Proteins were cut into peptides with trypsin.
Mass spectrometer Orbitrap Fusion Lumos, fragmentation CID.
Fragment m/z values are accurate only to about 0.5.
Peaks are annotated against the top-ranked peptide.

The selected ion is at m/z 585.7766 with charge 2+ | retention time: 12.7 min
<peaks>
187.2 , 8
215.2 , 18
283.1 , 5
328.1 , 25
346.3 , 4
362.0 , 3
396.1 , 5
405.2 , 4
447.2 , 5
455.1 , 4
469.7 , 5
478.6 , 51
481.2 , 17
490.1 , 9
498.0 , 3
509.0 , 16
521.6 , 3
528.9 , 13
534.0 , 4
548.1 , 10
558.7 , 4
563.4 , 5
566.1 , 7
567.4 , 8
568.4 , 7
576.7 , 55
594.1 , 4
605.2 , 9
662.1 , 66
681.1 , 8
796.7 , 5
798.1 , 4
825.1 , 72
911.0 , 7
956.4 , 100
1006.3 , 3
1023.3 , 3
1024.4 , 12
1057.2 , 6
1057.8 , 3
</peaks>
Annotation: 490.1: y5; 605.2: y6; 662.1: y7; 825.1: y8; 956.4: y9; 478.6: y9²⁺; 1057.2: y10; 528.9: y10²⁺; 215.2: b2; 509.0: b4; 566.1: b5; 681.1: b6; 1024.4: b10; 328.1: b3-H2O; 548.1: b5-H2O; 1006.3: b10-H2O; 187.2: a2; 481.2: a4; 576.7: p-H2O²⁺
Rank 1: ITMYGDGNTAK
Certainty: 0.99
Alternatives: none found
Modified residues: none | Calculated monoisotopic mass: 1169.5387 Da | Mass error: -0.0 ppm | Matched intensity: 84% | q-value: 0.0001 | Observed mass: 1169.539 Da | Residues the ladder does not order: G7-A10